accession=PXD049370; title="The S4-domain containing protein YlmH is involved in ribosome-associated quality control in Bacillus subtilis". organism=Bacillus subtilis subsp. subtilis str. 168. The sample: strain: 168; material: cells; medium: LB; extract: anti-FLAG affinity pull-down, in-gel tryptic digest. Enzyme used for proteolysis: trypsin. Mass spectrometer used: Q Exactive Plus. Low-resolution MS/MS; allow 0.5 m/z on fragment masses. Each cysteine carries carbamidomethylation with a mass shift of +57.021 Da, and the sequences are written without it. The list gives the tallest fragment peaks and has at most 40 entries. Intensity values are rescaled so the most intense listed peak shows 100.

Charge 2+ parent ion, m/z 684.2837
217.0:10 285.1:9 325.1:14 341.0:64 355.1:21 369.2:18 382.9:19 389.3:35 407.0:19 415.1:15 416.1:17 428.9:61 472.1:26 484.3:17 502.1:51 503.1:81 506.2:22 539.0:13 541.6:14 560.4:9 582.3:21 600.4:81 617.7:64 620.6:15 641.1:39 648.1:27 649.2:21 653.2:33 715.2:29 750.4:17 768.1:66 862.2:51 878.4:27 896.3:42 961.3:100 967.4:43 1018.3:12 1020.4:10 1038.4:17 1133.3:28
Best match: EAEAAGADFVGDTD
Probability correct: 0.99
Modifications: none
Theoretical neutral mass: 1366.5525 Da
Backbone bonds with an ion: 9 of 13
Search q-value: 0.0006
From protein: Large ribosomal subunit protein uL1 (rplA, Q06797)
Residues: 86-99
Protein's organism: Bacillus subtilis
Fragment ions: 961.3 -> b10; 600.4 -> b7; 768.1 -> y7; 862.2 -> b9; 967.4 -> y10; 896.3 -> y9; 653.2 -> y6; 715.2 -> b8; 1133.3 -> b12; 878.4 -> y9-H2O; 472.1 -> b5; 506.2 -> y5; 582.3 -> b7-H2O; 407.0 -> y4; 1038.4 -> y11; 1018.3 -> b11; 1020.4 -> y11-H2O; 217.0 -> y2-H2O